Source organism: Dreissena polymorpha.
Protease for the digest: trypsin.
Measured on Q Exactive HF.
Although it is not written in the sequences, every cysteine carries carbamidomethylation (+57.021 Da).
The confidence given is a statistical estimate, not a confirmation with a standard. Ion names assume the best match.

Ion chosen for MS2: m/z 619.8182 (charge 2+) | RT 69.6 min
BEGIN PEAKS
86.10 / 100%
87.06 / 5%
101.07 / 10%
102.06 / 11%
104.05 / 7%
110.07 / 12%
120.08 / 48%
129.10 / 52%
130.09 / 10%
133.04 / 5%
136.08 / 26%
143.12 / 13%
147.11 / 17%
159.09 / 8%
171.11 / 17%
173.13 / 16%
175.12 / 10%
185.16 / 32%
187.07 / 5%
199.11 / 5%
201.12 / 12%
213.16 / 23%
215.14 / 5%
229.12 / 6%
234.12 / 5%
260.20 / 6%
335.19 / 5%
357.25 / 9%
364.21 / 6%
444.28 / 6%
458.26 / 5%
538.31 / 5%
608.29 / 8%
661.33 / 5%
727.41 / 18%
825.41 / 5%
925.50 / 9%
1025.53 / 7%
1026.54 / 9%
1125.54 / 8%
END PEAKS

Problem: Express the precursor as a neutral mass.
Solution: 1237.622 Da = 2 × (m/z − 1.00728).

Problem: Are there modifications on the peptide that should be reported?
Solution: None to report.

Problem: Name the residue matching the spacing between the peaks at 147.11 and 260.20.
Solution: The gap is 113.09, which matches leucine or isoleucine (L/I), residue mass 113.08.

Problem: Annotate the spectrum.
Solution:
y1 +K	147.11
y2 +L	260.20
y4 +MF	538.31
y9	1125.54
b2 +IG	171.11
y1-H2O	129.10
y1-NH3	130.09
a2	143.12
int GE	187.07
imm L/I	86.10
imm Q	101.07
imm E	102.06
imm M	104.05
imm F	120.08
imm C(cam)	133.04

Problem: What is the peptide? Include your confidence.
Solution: IGEQCIMFLK (prob. 99%)

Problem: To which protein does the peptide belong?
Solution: Uncharacterized protein (DPMN_004159, A0A9D4MQS8), residues 108 to 117.

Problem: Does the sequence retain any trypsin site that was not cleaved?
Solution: Missed cleavages: none.

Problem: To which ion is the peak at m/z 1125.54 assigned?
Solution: The peak at m/z 1125.54 is assigned to y9, which represents the last 9 residues (GEQCIMFLK), charge 1+.

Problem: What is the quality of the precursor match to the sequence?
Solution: The calculated m/z equals 619.8172; accordingly, the error equals +1.6 ppm.